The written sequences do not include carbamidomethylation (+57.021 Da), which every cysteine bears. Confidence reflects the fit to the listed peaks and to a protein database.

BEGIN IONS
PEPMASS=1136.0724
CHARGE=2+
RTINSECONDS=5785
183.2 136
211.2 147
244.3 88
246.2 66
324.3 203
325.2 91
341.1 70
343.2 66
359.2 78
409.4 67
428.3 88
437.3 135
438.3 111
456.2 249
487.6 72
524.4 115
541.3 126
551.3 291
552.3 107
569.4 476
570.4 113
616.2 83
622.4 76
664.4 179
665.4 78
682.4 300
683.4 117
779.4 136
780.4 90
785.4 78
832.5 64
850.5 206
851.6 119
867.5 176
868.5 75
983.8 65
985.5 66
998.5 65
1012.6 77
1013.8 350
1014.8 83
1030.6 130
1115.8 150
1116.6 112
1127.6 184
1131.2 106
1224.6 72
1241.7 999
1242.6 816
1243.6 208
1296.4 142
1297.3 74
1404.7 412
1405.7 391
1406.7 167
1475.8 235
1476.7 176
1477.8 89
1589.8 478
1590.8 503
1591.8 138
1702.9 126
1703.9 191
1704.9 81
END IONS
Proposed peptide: TGSPILINAYPFFAYEENPK, 0.99
Modifications: none; Formula: C108H155N23O31; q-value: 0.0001; Observed mass: 2270.130 Da; Order not shown by the fragments: T1-S3, N8-A9, P11-F13, A14-N18, P19-K20
Annotated peaks: 1241.7: y10; 1242.6: y10+i; 1590.8: y13+i; 1589.8: y13; 569.4: b6; 1404.7: y11; 1405.7: y11+i; 1013.8: y17(2+); 682.4: b7; 551.3: b6-H2O; 456.2: b5; 1475.8: y12 or b14-NH3; 850.5: y7; 664.4: b7-H2O; 867.5: b9; 779.4: y6 or b8-NH3; 1030.6: b10; 1702.9: y14; 541.3: a6; 851.6: y7+i; 683.4: b7+i; 570.4: b6+i; 552.3: b6-H2O+i; 244.3: y2; 428.3: a5; 1012.6: b10-H2O; 868.5: b9+i; 1224.6: y10-NH3; 341.1: y3-NH3; 246.2: b3; 343.2: b4; 832.5: y7-H2O

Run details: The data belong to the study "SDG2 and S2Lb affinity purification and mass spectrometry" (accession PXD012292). Derived from Arabidopsis thaliana. The sample: material: seedlings; time: 10 days old. The peptides come from proteins digested with trypsin. The spectra were recorded on Orbitrap Fusion. Fragment tolerance: 0.5 m/z.